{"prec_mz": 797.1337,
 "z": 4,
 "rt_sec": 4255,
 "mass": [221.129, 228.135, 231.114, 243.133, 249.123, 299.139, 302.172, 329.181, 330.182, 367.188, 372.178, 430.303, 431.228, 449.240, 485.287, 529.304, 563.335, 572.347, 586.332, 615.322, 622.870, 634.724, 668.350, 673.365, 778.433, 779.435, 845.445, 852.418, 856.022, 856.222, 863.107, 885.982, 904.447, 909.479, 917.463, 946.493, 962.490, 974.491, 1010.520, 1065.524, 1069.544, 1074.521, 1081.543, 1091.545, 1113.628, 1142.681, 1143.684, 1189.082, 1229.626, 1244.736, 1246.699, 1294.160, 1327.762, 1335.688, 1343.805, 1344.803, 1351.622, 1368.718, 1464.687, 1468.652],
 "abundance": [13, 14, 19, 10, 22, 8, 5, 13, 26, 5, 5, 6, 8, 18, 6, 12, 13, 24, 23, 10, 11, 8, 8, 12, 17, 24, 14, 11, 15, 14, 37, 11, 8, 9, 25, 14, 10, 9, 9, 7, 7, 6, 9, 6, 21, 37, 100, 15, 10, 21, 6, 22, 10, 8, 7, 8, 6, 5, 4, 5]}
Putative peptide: SSMYSQEEVLGKEPEYVPWTATSGPSGIR
Assignment confidence: 0.90
Close rivals: n/a
Modifications: none; Elemental formula: C140H213N35O48S; Calculated monoisotopic mass: 3184.5023 Da; Backbone bonds with an ion: 7 of 28; Neutral mass: 3184.506 Da
Peak identities:
529.304 y5
586.332 y6
615.322 y12²⁺
673.365 y7
845.445 y9
946.493 y10
1229.626 y12
1468.652 b13

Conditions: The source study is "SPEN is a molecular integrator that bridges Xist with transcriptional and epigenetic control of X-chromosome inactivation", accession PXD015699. Taxon: Mus musculus. Sample details: material: nuclear extract; extract: GFP-trap immunoprecipitate. Digested with trypsin. How were the spectra acquired? On Q Exactive HF-X, using HCD.